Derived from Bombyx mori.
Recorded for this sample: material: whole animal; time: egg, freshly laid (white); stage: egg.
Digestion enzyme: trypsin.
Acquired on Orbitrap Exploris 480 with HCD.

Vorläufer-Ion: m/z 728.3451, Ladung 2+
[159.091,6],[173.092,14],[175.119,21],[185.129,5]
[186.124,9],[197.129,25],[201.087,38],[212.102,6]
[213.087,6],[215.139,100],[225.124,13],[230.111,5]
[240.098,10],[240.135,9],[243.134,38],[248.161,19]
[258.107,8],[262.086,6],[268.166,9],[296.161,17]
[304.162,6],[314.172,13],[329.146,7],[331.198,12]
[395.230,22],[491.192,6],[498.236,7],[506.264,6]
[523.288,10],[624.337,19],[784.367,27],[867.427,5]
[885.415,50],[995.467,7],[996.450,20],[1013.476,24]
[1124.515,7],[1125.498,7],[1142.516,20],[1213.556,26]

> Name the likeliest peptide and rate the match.
1. ELAEQTC[Carbamidomethyl]TQFTK | 99%

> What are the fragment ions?
173.092 internal-AE-CO, 185.129 internal-LA, 201.087 internal-AE, 215.139 a2, 225.124 b2-H2O, 240.098 internal-EQ-H2O, 243.134 b2, 248.161 y2, 258.107 internal-EQ, 262.086 internal-TC[Carbamidomethyl], 296.161 b3-H2O, 314.172 b3, 329.146 internal-AEQ, 395.230 y3, 491.192 internal-QTC[Carbamidomethyl]T, 498.236 y8-H2O++, 506.264 y4-NH3, 523.288 y4, 624.337 y5, 784.367 y6, 885.415 y7, 995.467 y8-H2O, 996.450 y8-NH3, 1013.476 y8, 1124.515 y9-H2O, 1125.498 y9-NH3, 1142.516 y9, 1213.556 y10